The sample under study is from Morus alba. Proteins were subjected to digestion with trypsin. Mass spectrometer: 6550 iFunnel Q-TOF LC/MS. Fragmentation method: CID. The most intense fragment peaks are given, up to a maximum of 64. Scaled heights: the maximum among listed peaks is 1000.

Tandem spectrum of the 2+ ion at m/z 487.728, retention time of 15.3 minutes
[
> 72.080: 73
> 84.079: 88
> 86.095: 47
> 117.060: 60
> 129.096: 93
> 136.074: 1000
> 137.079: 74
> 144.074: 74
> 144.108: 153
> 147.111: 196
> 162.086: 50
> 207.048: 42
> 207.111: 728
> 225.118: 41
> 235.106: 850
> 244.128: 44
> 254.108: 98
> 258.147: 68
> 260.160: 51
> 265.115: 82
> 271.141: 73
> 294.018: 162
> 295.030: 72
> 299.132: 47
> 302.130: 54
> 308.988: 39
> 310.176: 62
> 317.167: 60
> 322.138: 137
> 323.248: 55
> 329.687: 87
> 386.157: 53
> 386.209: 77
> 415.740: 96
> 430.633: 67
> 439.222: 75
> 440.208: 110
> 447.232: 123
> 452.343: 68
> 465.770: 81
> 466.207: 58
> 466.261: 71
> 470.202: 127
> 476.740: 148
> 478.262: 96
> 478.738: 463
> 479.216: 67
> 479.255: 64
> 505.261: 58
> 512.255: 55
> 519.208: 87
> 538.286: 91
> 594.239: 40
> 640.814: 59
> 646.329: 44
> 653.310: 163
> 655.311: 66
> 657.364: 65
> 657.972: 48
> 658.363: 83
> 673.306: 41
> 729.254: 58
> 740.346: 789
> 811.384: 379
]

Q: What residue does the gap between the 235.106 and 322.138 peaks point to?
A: The gap comes to 87.032. The residue that fits is serine (S), residue mass 87.032.

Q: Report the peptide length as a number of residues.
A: Peptide length = 8 residues.

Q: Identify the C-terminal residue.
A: Lysine, i.e. K.

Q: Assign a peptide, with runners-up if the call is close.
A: YASDVYEK (very strong, 99%)

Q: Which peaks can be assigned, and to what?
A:
imm. V: 72.080
imm. Y: 136.074
imm. Y M+1: 137.079
y1+: 147.111
a2+: 207.111
b2+: 235.106
y2-H2O+: 258.147
b3+: 322.138
y3+: 439.222
precursor-NH3++: 479.216
y4+: 538.286
y5+: 653.310
y6+: 740.346
y7+: 811.384